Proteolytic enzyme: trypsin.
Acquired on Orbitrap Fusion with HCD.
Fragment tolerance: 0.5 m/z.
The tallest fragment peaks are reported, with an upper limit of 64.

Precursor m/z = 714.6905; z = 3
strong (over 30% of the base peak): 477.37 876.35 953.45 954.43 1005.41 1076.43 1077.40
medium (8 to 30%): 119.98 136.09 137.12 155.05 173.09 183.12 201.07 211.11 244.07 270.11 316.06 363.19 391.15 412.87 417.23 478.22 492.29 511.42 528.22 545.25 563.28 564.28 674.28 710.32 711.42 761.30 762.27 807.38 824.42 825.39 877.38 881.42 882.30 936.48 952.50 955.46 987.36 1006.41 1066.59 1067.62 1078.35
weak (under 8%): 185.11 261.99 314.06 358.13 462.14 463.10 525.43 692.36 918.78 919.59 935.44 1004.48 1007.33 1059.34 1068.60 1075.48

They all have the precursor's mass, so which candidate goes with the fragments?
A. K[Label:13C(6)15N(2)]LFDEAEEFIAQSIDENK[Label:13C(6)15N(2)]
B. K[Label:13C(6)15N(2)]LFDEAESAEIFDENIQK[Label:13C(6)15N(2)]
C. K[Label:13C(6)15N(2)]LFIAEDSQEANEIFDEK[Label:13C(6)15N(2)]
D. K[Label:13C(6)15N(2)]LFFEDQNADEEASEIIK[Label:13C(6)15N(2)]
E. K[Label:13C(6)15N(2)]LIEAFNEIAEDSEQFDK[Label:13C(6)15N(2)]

E; K[Label:13C(6)15N(2)]LIEAFNEIAEDSEQFDK[Label:13C(6)15N(2)].

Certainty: 99%
Ions assigned: 119.98: imm(F), 137.12: y1-H2O, 155.05: y1, 270.11: y2, 363.19: b3, 412.87: b7^2, 417.23: y3, 477.37: b8^2, 492.29: b4, 528.22: y4-NH3, 545.25: y4, 563.28: b5, 674.28: y5, 692.36: b6-H2O, 710.32: b6, 711.42: b6 13C, 761.30: y6, 762.27: y6 13C, 807.38: b7-NH3, 824.42: b7, 825.39: b7 13C, 876.35: y7, 877.38: y7 13C, 881.42: y15-H2O^2, 935.44: b8-H2O, 936.48: b8-NH3, 953.45: b8, 954.43: b8 13C, 987.36: y8-H2O, 1005.41: y8, 1006.41: y8 13C, 1059.34: y9-NH3, 1066.59: b9, 1067.62: b9 13C, 1076.43: y9, 1077.40: y9 13C